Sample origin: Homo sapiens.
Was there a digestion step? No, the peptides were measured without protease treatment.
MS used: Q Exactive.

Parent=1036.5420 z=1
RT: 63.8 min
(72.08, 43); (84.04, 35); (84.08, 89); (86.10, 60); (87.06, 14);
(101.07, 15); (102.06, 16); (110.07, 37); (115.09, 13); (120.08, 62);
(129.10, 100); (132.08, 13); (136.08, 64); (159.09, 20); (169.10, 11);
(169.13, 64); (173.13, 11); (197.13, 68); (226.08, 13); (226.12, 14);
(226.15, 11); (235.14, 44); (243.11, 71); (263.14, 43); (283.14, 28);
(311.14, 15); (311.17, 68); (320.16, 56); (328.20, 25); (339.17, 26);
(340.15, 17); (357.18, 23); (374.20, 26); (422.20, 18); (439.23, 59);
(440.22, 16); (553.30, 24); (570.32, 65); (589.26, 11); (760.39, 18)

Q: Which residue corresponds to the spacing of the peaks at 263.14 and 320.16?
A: A residue mass of 57.02, that of glycine (G), matches the observed gap of 57.02.

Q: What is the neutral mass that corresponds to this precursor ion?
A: By the relation M = (m/z − 1.00728) × 1, M is 1035.535 Da.

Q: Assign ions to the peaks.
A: 311.17 [int PVN], 570.32 [y5], 136.08 [imm Y], 120.08 [imm F], 86.10 [imm L/I], 439.23 [int PVNQ], 320.16 [b3], 235.14 [a2], 263.14 [b2], 72.08 [imm V], 84.04 [imm Q-NH3], 374.20 [y3], 553.30 [y5-NH3], 101.07 [imm Q], 87.06 [imm N]

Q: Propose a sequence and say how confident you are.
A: VYGFPVNQL
ID confidence: 0.99

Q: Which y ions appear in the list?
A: y3 and y5.